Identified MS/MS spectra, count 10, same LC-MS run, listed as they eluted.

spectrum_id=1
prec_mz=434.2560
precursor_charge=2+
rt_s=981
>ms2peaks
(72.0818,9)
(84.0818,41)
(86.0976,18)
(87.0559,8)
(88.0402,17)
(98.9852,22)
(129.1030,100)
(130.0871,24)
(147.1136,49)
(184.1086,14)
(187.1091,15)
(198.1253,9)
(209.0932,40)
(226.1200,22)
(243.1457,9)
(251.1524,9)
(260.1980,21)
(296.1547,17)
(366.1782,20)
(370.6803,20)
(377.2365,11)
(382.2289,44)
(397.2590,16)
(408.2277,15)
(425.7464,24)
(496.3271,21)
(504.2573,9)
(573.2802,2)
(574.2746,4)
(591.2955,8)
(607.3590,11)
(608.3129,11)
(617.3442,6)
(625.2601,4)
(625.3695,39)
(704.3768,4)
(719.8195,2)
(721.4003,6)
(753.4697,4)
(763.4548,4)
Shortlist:
* NKEVHLK (confidence 99%)
Mass error: +0.1 ppm | Bond coverage: 6 of 6 | Protein's organism: Plasmodium falciparum | Precursor neutral mass: 866.497 Da
Fragment assignments: 72.0818 -> imm. V, 84.0818 -> imm. K-NH3, 86.0976 -> imm. L/I, 87.0559 -> a1, 129.1030 -> y1-H2O, 130.0871 -> y1-NH3, 147.1136 -> y1, 226.1200 -> b2-NH3, 243.1457 -> b2, 251.1524 -> HL internal, 260.1980 -> y2, 366.1782 -> EVH internal, 377.2365 -> y6++, 397.2590 -> y3, 425.7464 -> precursor-NH3++, 496.3271 -> y4, 591.2955 -> b5-NH3, 607.3590 -> y5-H2O, 608.3129 -> b5, 625.3695 -> y5, 704.3768 -> b6-NH3, 721.4003 -> b6, 753.4697 -> y6

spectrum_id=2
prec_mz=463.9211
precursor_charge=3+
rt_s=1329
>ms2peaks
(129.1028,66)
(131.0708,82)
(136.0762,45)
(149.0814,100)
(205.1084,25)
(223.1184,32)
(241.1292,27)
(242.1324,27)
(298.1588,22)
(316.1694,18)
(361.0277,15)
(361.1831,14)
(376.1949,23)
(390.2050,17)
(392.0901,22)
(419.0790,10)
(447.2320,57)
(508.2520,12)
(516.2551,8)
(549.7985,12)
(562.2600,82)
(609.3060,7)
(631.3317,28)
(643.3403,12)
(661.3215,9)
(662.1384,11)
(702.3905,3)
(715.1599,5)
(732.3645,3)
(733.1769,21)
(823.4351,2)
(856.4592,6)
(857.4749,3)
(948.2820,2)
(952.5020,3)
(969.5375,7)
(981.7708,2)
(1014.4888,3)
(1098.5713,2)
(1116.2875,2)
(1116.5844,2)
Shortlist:
* KYELGRPPSNTK (confidence 90%)
Mass error: +0.2 ppm | Bond coverage: 5 of 11 | Protein's organism: Plasmodium falciparum | Precursor neutral mass: 1388.741 Da
Fragment assignments: 129.1028 -> y1-H2O, 136.0762 -> imm. Y, 549.7985 -> y10++, 631.3317 -> y11++, 643.3403 -> y6, 856.4592 -> y8, 969.5375 -> y9, 1098.5713 -> y10

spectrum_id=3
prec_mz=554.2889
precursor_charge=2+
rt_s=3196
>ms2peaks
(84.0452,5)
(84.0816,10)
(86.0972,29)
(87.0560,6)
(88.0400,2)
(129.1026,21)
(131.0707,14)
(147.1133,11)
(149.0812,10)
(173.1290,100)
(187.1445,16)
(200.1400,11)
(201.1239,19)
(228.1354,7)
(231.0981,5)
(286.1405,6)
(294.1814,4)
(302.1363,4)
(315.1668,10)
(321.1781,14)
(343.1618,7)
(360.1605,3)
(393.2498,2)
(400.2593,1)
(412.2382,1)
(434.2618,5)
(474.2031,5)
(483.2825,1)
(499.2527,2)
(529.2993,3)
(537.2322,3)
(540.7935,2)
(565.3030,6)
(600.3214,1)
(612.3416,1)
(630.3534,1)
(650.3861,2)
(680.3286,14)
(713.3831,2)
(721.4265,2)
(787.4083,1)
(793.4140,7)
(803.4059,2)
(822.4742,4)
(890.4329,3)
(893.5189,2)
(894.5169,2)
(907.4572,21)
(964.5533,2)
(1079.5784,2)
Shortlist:
* SINIDMISSK (confidence 99%)
Mass error: -0.8 ppm | Bond coverage: 7 of 9 | Protein's organism: Plasmodium falciparum | Precursor neutral mass: 1106.563 Da
Fragment assignments: 84.0816 -> imm. K-NH3, 86.0972 -> imm. L/I, 87.0560 -> imm. N, 88.0400 -> imm. D, 129.1026 -> y1-H2O, 147.1133 -> y1, 173.1290 -> a2, 200.1400 -> IN-CO internal, 201.1239 -> b2, 228.1354 -> IN internal, 315.1668 -> b3, 321.1781 -> y3, 343.1618 -> NID internal, 360.1605 -> IDM internal, 434.2618 -> y4, 474.2031 -> NIDM internal, 565.3030 -> y5, 680.3286 -> y6, 787.4083 -> b7, 793.4140 -> y7, 890.4329 -> y8-NH3, 907.4572 -> y8
Probably mixed in: TLKGETTTEAVDAATAEKVFK [z=4] - 294.1814 -> y2, 393.2498 -> y3, 400.2593 -> b4, 529.2993 -> b5, 650.3861 -> y5, 721.4265 -> y6, 822.4742 -> y7, 964.5533 -> y9, 1079.5784 -> y10

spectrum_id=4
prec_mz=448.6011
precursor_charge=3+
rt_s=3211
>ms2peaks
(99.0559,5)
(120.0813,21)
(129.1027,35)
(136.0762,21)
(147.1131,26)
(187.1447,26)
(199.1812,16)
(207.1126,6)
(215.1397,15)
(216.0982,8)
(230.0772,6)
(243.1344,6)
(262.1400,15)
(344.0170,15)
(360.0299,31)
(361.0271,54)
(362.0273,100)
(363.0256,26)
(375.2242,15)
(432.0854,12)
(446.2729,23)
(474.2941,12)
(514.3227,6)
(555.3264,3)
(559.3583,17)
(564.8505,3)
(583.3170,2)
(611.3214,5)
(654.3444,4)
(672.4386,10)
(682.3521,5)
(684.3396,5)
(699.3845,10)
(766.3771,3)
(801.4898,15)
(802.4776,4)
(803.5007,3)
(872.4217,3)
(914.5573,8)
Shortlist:
* NTTLIELLGNKK (confidence 99%)
Mass error: -0.4 ppm | Bond coverage: 8 of 11 | Protein's organism: Plasmodium falciparum | Precursor neutral mass: 1342.781 Da
Fragment assignments: 129.1027 -> y1-H2O, 147.1131 -> y1, 216.0982 -> b2, 446.2729 -> y4, 514.3227 -> y9++, 559.3583 -> y5, 564.8505 -> y10++, 654.3444 -> b6-H2O, 672.4386 -> y6, 801.4898 -> y7, 914.5573 -> y8

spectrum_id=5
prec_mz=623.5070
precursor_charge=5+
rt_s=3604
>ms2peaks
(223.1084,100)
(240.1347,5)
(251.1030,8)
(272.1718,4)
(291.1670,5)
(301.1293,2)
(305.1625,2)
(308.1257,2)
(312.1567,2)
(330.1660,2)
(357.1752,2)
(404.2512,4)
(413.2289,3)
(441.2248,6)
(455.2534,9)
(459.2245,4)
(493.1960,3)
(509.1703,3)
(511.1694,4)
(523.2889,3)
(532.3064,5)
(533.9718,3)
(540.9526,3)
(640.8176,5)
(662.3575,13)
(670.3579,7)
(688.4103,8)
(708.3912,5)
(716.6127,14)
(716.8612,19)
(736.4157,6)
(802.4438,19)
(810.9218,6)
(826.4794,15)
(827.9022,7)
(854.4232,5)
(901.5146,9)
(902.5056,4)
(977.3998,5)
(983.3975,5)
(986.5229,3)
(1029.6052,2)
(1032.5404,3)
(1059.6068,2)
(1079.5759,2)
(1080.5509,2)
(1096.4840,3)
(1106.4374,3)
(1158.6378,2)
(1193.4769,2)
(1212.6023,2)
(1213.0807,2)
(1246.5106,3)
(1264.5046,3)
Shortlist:
* SYGFVHYEDEESAKEAIEKVNGVQLGSK (confidence 90%)
Mass error: -0.1 ppm | Bond coverage: 12 of 27 | Protein's organism: Plasmodium falciparum | Precursor neutral mass: 3112.499 Da
Fragment assignments: 223.1084 -> a2, 251.1030 -> b2, 291.1670 -> y3, 301.1293 -> HY internal, 308.1257 -> b3, 404.2512 -> y4, 441.2248 -> GFVH internal, 532.3064 -> y5, 533.9718 -> y15+++, 688.4103 -> y7, 736.4157 -> y14++, 802.4438 -> y8, 901.5146 -> y9, 1029.6052 -> y10, 1158.6378 -> y11

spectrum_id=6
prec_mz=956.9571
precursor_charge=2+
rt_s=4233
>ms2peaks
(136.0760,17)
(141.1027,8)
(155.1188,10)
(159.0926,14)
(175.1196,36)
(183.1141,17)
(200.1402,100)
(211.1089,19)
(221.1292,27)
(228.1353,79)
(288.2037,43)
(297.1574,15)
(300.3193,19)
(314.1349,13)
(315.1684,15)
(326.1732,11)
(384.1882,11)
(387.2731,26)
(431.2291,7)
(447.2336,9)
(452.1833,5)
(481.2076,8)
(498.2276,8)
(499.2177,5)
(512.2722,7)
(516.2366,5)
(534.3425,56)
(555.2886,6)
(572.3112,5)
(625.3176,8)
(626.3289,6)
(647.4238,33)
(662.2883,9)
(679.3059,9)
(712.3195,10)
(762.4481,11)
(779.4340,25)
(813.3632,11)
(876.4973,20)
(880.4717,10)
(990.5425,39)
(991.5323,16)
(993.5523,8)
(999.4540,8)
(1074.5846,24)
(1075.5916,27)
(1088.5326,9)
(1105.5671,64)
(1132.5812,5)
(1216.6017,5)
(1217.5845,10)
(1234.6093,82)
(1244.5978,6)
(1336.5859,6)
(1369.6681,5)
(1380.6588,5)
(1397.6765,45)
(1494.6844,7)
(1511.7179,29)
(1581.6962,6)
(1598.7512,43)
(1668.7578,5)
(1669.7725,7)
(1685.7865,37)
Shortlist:
* NLSSNYEDNNDIFVLR (confidence 99%)
Mass error: +1.8 ppm | Bond coverage: 14 of 15 | Protein's organism: Plasmodium falciparum | Precursor neutral mass: 1911.900 Da
Fragment assignments: 136.0760 -> imm. Y, 175.1196 -> y1, 200.1402 -> a2, 211.1089 -> b2-NH3, 228.1353 -> b2, 288.2037 -> y2, 297.1574 -> b3-H2O, 315.1684 -> b3, 384.1882 -> b4-H2O, 387.2731 -> y3, 498.2276 -> b5-H2O, 499.2177 -> b5-NH3, 534.3425 -> y4, 647.4238 -> y5, 679.3059 -> b6, 762.4481 -> y6, 876.4973 -> y7, 990.5425 -> y8, 1088.5326 -> y9-NH3, 1105.5671 -> y9, 1216.6017 -> y10-H2O, 1217.5845 -> y10-NH3, 1234.6093 -> y10, 1380.6588 -> y11-NH3, 1397.6765 -> y11, 1494.6844 -> y12-NH3, 1511.7179 -> y12, 1598.7512 -> y13, 1668.7578 -> y14-NH3, 1669.7725 -> y14-NH3 M+1, 1685.7865 -> y14

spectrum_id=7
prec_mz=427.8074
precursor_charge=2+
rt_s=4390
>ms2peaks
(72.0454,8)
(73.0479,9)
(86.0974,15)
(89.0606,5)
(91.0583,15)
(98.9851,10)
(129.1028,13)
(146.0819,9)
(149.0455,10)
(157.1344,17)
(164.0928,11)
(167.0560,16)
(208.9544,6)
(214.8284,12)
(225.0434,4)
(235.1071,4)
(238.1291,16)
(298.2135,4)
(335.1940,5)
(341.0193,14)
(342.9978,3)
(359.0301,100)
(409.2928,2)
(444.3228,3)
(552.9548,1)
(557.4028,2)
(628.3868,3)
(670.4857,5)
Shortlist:
* AILLALLK (confidence 90%)
Mass error: +0.2 ppm | Bond coverage: 3 of 7 | Protein's organism: Plasmodium falciparum | Precursor neutral mass: 853.600 Da
Fragment assignments: 86.0974 -> imm. L/I, 129.1028 -> y1-H2O, 157.1344 -> a2, 298.2135 -> b3, 444.3228 -> y4, 557.4028 -> y5, 670.4857 -> y6

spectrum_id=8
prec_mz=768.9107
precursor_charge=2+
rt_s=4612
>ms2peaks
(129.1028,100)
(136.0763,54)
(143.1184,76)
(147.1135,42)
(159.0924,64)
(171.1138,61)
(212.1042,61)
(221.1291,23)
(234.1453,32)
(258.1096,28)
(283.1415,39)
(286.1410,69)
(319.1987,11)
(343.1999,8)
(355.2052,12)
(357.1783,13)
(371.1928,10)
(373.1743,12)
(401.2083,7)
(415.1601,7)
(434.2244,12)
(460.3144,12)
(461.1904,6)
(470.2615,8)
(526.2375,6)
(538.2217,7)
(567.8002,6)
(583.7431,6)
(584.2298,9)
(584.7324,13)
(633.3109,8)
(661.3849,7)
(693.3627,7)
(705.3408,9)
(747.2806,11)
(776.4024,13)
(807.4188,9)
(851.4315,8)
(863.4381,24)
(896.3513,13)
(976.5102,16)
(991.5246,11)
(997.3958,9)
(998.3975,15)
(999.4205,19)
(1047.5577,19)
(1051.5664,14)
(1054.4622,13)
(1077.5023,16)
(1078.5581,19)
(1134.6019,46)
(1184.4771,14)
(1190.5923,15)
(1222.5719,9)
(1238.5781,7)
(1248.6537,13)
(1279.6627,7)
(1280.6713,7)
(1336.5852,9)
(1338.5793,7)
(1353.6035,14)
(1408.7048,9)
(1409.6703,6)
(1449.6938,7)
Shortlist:
* KEDIFDTLDLISK (confidence 90%)
Mass error: -0.9 ppm | Bond coverage: 8 of 12 | Protein's organism: Plasmodium falciparum | Precursor neutral mass: 1535.807 Da
Fragment assignments: 129.1028 -> y1-H2O, 147.1135 -> y1, 234.1453 -> y2, 373.1743 -> b3, 460.3144 -> y4, 1051.5664 -> y9, 1077.5023 -> b9, 1190.5923 -> b10, 1279.6627 -> y11, 1280.6713 -> y11 M+1, 1408.7048 -> y12

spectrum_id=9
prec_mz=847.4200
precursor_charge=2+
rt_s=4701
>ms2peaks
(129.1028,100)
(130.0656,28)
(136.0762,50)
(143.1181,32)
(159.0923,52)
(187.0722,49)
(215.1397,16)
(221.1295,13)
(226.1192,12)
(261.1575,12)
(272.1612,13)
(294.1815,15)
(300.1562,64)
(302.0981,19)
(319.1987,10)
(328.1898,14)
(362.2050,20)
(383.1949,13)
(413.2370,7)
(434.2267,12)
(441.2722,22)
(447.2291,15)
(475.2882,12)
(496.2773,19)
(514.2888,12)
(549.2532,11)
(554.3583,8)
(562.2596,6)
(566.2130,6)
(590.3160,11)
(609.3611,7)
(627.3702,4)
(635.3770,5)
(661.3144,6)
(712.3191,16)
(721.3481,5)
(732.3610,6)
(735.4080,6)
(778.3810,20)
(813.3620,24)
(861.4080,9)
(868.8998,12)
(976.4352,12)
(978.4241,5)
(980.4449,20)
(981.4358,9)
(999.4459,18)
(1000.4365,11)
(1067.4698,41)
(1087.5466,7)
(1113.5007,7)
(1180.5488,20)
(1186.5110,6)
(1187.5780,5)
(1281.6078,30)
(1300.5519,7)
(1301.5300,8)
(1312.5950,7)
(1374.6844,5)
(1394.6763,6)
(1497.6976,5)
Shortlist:
* DALLTLSSDGMDITNK (confidence 99%)
Mass error: +0.8 ppm | Bond coverage: 12 of 15 | Protein's organism: Plasmodium falciparum | Precursor neutral mass: 1692.825 Da
Fragment assignments: 129.1028 -> y1-H2O, 187.0722 -> b2, 261.1575 -> y2, 272.1612 -> a3, 300.1562 -> b3, 362.2050 -> y3, 413.2370 -> b4, 475.2882 -> y4, 496.2773 -> b5-H2O, 514.2888 -> b5, 590.3160 -> y5, 609.3611 -> b6-H2O, 627.3702 -> b6, 721.3481 -> y6, 778.3810 -> y7, 980.4449 -> y9, 1067.4698 -> y10, 1180.5488 -> y11, 1281.6078 -> y12, 1394.6763 -> y13

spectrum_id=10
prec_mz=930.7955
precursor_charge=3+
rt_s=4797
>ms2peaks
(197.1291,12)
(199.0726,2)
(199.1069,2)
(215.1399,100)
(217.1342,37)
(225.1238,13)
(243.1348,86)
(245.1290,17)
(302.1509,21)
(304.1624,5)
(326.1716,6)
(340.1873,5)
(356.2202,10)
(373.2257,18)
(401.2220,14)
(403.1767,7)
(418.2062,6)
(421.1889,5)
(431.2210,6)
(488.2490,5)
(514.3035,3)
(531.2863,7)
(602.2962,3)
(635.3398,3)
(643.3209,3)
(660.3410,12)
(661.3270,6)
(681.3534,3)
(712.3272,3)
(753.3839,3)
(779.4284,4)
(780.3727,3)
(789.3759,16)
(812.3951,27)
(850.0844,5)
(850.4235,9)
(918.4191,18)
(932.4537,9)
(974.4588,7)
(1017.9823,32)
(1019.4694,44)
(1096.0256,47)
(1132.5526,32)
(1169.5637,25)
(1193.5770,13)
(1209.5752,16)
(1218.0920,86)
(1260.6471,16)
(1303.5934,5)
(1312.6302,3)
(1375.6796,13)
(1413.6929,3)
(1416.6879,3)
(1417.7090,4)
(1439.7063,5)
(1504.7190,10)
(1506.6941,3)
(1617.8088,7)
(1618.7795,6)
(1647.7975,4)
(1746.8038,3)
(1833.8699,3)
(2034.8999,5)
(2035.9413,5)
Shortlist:
* EILPFGVSNSELEDKLTEEELNER (confidence 99%)
Mass error: +1.4 ppm | Bond coverage: 18 of 23 | Protein's organism: Plasmodium falciparum | Precursor neutral mass: 2789.365 Da
Fragment assignments: 215.1399 -> a2, 217.1342 -> PF-CO internal, 225.1238 -> b2-H2O, 243.1348 -> b2, 245.1290 -> PF internal, 302.1509 -> PFG internal, 304.1624 -> y2, 356.2202 -> b3, 401.2220 -> PFGV internal, 418.2062 -> y3, 488.2490 -> PFGVS internal, 531.2863 -> y4, 602.2962 -> PFGVSN internal, 789.3759 -> y6, 812.3951 -> y21+++, 850.0844 -> y22+++, 850.4235 -> y22+++ M+1, 918.4191 -> y7, 974.4588 -> y16++, 1017.9823 -> y17++, 1019.4694 -> y8, 1096.0256 -> y19++, 1132.5526 -> y9, 1169.5637 -> y20++, 1209.5752 -> y21-NH3++, 1218.0920 -> y21++, 1260.6471 -> y10, 1375.6796 -> y11, 1504.7190 -> y12, 1617.8088 -> y13, 1833.8699 -> y15

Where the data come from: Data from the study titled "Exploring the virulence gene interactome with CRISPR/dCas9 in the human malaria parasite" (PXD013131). Biological source: Plasmodium falciparum 3D7. The study identifies proteins associated with var virulence gene regulatory elements in Plasmodium falciparum by targeting a tagged, catalytically inactive Cas9 to var promoters or introns, cross-linking, and immunoprecipitating chromatin for label-free proteomics. A non-targeted dCas9 strain served as background control, with replicate immunoprecipitations per strain. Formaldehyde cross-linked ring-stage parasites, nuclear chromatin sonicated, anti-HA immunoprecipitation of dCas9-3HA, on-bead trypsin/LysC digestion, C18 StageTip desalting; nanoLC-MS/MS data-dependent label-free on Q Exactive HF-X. Sample conditions: strain: 3D7. Proteolysis was carried out with trypsin. Instrument = Q Exactive HF-X; fragmentation = HCD.